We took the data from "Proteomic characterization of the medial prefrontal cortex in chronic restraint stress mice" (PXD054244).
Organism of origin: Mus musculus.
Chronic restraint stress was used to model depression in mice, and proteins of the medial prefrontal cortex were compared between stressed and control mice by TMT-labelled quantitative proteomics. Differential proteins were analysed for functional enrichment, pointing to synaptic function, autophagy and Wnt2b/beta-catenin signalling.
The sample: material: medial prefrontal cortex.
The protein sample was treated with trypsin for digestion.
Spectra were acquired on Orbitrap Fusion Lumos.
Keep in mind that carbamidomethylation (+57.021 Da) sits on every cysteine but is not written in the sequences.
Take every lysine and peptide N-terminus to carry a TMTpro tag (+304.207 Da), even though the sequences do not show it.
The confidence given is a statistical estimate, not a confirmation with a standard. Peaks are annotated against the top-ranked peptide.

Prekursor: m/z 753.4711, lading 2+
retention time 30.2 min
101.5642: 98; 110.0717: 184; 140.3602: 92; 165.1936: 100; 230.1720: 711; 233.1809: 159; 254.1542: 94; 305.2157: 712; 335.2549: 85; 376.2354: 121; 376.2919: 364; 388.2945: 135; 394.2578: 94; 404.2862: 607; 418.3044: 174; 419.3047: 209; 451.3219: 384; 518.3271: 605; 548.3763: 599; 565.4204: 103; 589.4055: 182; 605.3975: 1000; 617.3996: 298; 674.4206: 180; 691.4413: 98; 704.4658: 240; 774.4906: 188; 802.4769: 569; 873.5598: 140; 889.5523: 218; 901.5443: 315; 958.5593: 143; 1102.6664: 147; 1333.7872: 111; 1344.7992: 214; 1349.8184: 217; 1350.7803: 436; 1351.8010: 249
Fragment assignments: 605.3975 -> y3, 305.2157 -> whole tag, 404.2862 -> b1, 518.3271 -> b2, 548.3763 -> y2, 802.4769 -> b5, 451.3219 -> y1, 376.2919 -> a1, 901.5443 -> b6, 617.3996 -> b3, 704.4658 -> y4, 889.5523 -> y6, 589.4055 -> a3, 674.4206 -> b4, 1102.6664 -> y8, 958.5593 -> b7
Match: VNVGQVGPK
Conf.: very high
Mods: only the fixed ones | Formula: C55[13C]14H118N14[15N]4O18 | Mass error: +3.6 ppm | Bonds covered: 8 of 8 | From protein: Thrombospondin type-1 domain-containing protein 7A (Thsd7a, Q69ZU6) | Taxon: Mus musculus | Measured neutral mass: 1504.928 Da | Residues whose order the peaks leave open: none